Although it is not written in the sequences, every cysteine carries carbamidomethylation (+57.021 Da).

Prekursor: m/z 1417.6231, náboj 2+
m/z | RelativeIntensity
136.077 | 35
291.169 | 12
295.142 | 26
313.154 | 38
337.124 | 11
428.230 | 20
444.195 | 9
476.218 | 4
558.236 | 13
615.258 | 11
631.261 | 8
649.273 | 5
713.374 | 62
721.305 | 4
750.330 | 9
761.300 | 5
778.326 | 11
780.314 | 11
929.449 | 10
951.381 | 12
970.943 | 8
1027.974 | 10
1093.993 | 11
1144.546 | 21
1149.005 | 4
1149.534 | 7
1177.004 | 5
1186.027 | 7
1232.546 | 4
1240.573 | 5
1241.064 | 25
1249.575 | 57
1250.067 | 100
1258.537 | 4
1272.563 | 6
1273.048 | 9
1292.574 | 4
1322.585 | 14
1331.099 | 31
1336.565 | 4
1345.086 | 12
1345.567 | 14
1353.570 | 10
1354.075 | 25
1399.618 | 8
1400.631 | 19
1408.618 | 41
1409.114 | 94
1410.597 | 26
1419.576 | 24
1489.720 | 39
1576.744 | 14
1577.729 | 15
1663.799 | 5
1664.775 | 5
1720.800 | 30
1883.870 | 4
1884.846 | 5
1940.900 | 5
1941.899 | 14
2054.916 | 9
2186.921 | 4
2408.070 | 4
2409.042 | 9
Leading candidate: [Acetyl]-MYPSQMNGYGSSPTFSQTDREHGSK
Assignment confidence: 0.99
Mods: acetylation on the N-terminus
Molecular formula: C119H176N34O43S2
Precursor mass error: +8.6 ppm
Species: Homo sapiens
Measured neutral mass: 2833.232 Da
Labelled peaks:
| m/z | ion |
|---|---|
| 136.077 | Imm-Y |
| 291.169 | y3 |
| 295.142 | int(PSQ-H2O) |
| 313.154 | int(PSQ) |
| 337.124 | b2 |
| 428.230 | y4 |
| 444.195 | int(PSQM) |
| 476.218 | int(YPSQ) |
| 558.236 | int(PSQMN) |
| 615.258 | int(PSQMNG) |
| 631.261 | b5-H2O |
| 649.273 | b5 |
| 713.374 | y6 |
| 780.314 | b6 |
| 929.449 | y8 |
| 951.381 | b8 |
| 970.943 | y18^2 |
| 1027.974 | y19^2 |
| 1144.546 | y10 |
| 1149.005 | y21-NH3^2 |
| 1240.573 | y23-H2O^2 |
| 1241.064 | y23-NH3^2 |
| 1249.575 | y23^2 |
| 1250.067 | y23^2 M+1 |
| 1322.585 | y24-NH3^2 |
| 1331.099 | y24^2 |
| 1408.618 | precursor-H2O^2 |
| 1409.114 | precursor-NH3^2 |
| 1489.720 | y13 |
| 1576.744 | y14 |
| 1663.799 | y15 |
| 1720.800 | y16 |
| 1883.870 | y17 |
| 1940.900 | y18 |
| 2054.916 | y19 |

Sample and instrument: The origin of the sample is Homo sapiens. Ions fragmented via HCD.